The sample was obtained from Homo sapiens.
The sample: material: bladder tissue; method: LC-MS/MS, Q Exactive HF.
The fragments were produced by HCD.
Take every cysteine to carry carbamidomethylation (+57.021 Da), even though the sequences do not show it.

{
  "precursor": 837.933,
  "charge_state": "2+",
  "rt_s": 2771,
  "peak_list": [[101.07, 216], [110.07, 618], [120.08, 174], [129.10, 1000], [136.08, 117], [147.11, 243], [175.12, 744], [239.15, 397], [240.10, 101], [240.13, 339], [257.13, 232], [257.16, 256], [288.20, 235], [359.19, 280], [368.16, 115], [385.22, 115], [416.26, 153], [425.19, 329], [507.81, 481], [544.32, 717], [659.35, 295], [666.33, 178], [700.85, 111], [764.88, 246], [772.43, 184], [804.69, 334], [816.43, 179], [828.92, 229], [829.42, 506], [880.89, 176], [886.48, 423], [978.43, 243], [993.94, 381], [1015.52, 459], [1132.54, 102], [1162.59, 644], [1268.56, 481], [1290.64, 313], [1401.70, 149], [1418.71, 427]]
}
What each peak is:
175.12  y1 +R
288.20  y2 +L
416.26  y3 +Q
544.32  y4 +Q
659.35  y5 +D
772.43  y6 +L
886.48  y7 +N
1015.52  y8 +E
1162.59  y9 +F
1290.64  y10 +Q
1418.71  y11 +Q
257.16  b2 +KQ
385.22  b3 +Q
700.85  y11-H2O++
764.88  y12-H2O++
239.15  b2-H2O
240.13  b2-NH3
828.92  precursor-H2O++
829.42  precursor-NH3++
257.13  internal QQ
101.07  imm Q
120.08  imm F
Possible sequences: {"KQQQFENLDQQLR": "very high"}
Modified residues: none | Molecular formula: C71H115N23O24 | Intensity explained: 57% | Taxon: Homo sapiens